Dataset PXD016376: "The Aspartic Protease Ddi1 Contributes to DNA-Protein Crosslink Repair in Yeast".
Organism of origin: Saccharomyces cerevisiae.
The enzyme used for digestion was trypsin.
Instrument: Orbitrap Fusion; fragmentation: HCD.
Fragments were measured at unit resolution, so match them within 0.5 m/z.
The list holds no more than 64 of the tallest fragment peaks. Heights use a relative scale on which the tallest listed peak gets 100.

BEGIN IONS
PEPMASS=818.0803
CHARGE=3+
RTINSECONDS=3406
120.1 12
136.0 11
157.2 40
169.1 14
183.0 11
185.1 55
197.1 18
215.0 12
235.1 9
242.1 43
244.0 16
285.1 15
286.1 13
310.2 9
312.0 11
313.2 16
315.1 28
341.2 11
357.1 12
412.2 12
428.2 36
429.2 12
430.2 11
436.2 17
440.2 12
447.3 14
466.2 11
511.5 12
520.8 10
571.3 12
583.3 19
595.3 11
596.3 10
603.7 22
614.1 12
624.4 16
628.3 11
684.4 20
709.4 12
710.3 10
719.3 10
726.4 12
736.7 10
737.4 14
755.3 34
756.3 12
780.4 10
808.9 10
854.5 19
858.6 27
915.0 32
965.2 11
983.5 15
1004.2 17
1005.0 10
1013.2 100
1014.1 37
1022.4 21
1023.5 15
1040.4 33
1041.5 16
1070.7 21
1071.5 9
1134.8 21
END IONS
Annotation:
ion	m/z
y20 2+	1013.2
b2	185.1
y2 or b3	242.1
a2	157.2
b5	428.2
y7	755.3
y10	1040.4
y18 2+	915.0
y17 2+	858.6
y21 2+	1070.7
b11 or y10-H2O	1022.4
y23 2+	1134.8
y6	684.4
y5	583.3
y8	854.5
y4	436.2
y10 isotope	1041.5
b7	624.4
b4	313.2
y9	983.5
b8	737.4
y11 2+	571.3
b5 isotope	429.2
Imm-F	120.1
a8	709.4
y7 isotope	756.3
b16-H2O 2+	726.4
y15 2+ or y24 3+	780.4
y10 2+ or y15 3+	520.8
Hits:
* LAGADPVLGVEMASTGEVATFGHSK(+8.01) - 0.99
Modified residues: a heavy SILAC label on K25
Chemical formula: C100[13C]6H170N26[15N]2O36S
From protein: Multifunctional protein URA2 (URA2, P07259)
Protein positions: 1319-1343
Taxon: Saccharomyces cerevisiae
Observed mass: 2451.219 Da